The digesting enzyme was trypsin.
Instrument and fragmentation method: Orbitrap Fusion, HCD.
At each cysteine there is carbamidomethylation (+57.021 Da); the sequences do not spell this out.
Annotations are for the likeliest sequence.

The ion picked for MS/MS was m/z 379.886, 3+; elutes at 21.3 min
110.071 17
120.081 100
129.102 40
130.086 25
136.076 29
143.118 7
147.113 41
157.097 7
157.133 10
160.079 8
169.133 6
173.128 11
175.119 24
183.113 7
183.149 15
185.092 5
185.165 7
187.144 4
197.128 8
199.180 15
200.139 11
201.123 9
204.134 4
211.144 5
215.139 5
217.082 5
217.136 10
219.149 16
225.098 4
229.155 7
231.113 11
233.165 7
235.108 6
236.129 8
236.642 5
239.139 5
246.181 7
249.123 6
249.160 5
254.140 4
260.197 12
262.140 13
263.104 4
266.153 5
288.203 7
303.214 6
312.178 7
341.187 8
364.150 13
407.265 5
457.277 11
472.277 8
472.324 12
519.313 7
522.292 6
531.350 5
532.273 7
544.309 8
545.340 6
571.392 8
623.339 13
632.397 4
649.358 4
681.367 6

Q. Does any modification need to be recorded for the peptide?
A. No modification to report.

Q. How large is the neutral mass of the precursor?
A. 1136.636 Da, calculated as (m/z − 1.00728) × 3.

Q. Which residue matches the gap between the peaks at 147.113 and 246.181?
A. With a residue mass of 99.068, valine (V) matches the gap of 99.068.

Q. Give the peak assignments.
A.
110.07 → immonium H
120.08 → immonium F
129.10 → y1-H2O
130.09 → y1-NH3
147.11 → y1
219.15 → a2
229.16 → y2-NH3
246.18 → y2
341.19 → b6^2+
457.28 → b4
544.31 → y5
681.37 → b6

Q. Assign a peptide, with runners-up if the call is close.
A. VFPLHSPNVK [firm]

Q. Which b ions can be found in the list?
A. b4 and b6.

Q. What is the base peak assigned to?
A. At m/z 120.081 the ion is immonium F, which denotes the immonium ion of phenylalanine.

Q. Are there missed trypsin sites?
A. No missed cleavages.